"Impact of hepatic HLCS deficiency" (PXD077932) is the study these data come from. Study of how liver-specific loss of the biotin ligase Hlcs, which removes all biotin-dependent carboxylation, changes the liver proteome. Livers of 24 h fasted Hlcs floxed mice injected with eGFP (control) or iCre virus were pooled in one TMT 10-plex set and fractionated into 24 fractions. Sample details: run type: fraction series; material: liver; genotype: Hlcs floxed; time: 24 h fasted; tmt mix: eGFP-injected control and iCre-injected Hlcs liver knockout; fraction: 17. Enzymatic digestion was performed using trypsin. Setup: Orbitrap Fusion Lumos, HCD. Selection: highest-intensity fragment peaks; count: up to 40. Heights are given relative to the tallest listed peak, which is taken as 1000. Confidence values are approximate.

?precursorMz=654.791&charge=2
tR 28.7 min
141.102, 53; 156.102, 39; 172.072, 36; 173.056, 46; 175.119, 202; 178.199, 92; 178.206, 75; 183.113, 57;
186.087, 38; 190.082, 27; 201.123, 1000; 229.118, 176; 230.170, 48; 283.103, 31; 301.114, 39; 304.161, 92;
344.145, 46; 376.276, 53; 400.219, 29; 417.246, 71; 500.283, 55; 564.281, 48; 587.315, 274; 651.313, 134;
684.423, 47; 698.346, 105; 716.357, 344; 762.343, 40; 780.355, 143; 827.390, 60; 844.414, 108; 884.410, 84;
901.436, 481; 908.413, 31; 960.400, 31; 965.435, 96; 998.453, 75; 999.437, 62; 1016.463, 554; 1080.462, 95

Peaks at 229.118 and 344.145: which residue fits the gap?
The separation is 115.027, consistent with aspartate (D) at residue mass 115.027.

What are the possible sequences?
DLDGQESM(ox)IER - 0.99

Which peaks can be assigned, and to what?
[(175.12, "y1+"), (304.16, "y2+"), (417.25, "y3+"), (564.28, "y4+"), (651.31, "y5+"), (780.36, "y6+"), (908.41, "y7+"), (965.44, "y8+"), (1080.46, "y9+"), (229.12, "b2+"), (344.15, "b3+"), (400.22, "y3-NH3+"), (500.28, "y4-CH4SO+"), (587.32, "y5-CH4SO+"), (716.36, "y6-CH4SO+"), (762.34, "y6-H2O+"), (844.41, "y7-CH4SO+"), (901.44, "y8-CH4SO+"), (1016.46, "y9-CH4SO+"), (201.12, "a2+"), (173.06, "internal DG"), (186.09, "internal GQ"), (301.11, "internal DGQ")]